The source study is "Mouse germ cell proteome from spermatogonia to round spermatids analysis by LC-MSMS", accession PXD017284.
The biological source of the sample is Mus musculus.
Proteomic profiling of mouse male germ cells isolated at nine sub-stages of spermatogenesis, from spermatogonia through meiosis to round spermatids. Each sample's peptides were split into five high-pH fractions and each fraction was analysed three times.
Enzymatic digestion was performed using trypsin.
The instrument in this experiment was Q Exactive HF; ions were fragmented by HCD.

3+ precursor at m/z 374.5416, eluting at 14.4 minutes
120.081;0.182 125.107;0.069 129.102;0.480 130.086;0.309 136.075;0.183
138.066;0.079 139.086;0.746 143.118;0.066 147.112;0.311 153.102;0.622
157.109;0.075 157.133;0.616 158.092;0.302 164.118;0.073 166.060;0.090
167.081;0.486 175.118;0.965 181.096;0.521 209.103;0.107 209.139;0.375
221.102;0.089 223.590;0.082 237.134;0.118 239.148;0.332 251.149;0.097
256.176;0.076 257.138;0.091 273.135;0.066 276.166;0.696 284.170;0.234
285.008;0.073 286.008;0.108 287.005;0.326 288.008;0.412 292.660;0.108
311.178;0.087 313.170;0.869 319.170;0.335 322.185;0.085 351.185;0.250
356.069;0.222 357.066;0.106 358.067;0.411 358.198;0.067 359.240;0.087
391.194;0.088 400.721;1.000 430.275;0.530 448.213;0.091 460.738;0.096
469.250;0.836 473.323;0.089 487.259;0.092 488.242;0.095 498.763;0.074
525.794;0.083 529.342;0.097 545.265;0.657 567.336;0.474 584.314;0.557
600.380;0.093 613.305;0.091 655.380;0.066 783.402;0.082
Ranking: {"ALHVRPESGR": "firm"}
Modifications: none; Molecular formula: C47H80N18O14; Precursor mass error: -6.4 ppm; Explained intensity: 37%; Bond coverage: 8 of 9; Residues whose order the peaks leave open: S8-G9
Peak labels:
120.081;0.182 [unknown] 125.107;0.069 [unknown] 129.102;0.480 [unknown] 130.086;0.309 [unknown] 136.075;0.183 [unknown]
138.066;0.079 [unknown] 139.086;0.746 [unknown] 143.118;0.066 [unknown] 147.112;0.311 [unknown] 153.102;0.622 [unknown]
157.109;0.075 [y1-H2O+] 157.133;0.616 [a2+] 158.092;0.302 [y1-NH3+] 164.118;0.073 [unknown] 166.060;0.090 [unknown]
167.081;0.486 [unknown] 175.118;0.965 [y1+] 181.096;0.521 [unknown] 209.103;0.107 [unknown] 209.139;0.375 [unknown]
221.102;0.089 [unknown] 223.590;0.082 [unknown] 237.134;0.118 [unknown] 239.148;0.332 [unknown] 251.149;0.097 [unknown]
256.176;0.076 [unknown] 257.138;0.091 [unknown] 273.135;0.066 [y5++] 276.166;0.696 [unknown] 284.170;0.234 [unknown]
285.008;0.073 [unknown] 286.008;0.108 [unknown] 287.005;0.326 [unknown] 288.008;0.412 [unknown] 292.660;0.108 [unknown]
311.178;0.087 [unknown] 313.170;0.869 [y8+++] 319.170;0.335 [y3+] 322.185;0.085 [b3+] 351.185;0.250 [y6++]
356.069;0.222 [unknown] 357.066;0.106 [unknown] 358.067;0.411 [unknown] 358.198;0.067 [unknown] 359.240;0.087 [unknown]
391.194;0.088 [unknown] 400.721;1.000 [y7++] 430.275;0.530 [unknown] 448.213;0.091 [y4+] 460.738;0.096 [y8-NH3++]
469.250;0.836 [y8++] 473.323;0.089 [unknown] 487.259;0.092 [unknown] 488.242;0.095 [unknown] 498.763;0.074 [unknown]
525.794;0.083 [y9++] 529.342;0.097 [unknown] 545.265;0.657 [y5+] 567.336;0.474 [unknown] 584.314;0.557 [unknown]
600.380;0.093 [unknown] 613.305;0.091 [unknown] 655.380;0.066 [unknown] 783.402;0.082 [y7-NH3+]